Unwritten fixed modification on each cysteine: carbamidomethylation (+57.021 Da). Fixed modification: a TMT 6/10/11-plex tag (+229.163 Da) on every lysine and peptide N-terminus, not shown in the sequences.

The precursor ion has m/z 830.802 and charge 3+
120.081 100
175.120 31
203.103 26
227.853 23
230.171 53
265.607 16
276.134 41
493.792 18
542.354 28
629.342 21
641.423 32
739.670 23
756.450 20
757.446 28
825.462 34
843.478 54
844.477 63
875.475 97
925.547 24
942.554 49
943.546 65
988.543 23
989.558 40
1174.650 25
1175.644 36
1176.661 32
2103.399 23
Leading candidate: QALVDSVFQVSVLPGNVGYLR
Chance of being right: 90%
Runners-up: none
Formula: C111[13C]4H185N28[15N]O32 | Calculated mass: 2489.3845 Da | Intensity explained: 61% | Organism: Homo sapiens | Stretches of unproven order: Q1-L3, F8-V10, S11-V12, P14-L20
Explained peaks: 175.12 y1; 875.48 y8; 988.54 y9; 1174.65 y11; 542.35 b3; 641.42 b4; 756.45 b5; 843.48 b6; 942.55 b7; 825.46 b6-H2O; 276.13 int. FQ; 120.08 imm(F); 230.17 whole tag; 1175.64 y11 13C

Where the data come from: The sample was taken from Homo sapiens. Vitreous lysed with protease and phosphatase inhibitors, acetone-precipitated, trypsin-digested, TMT-labelled, high-pH RP fractionated into 9 fractions, IMAC phosphopeptide enrichment; nanoLC-MS/MS on Orbitrap Exploris 480 with FAIMS, DDA HCD. Sample details: material: vitreous humor. The protein sample was treated with trypsin for digestion. The mass spectrometer used was Orbitrap Exploris 480, with HCD as the fragmentation method.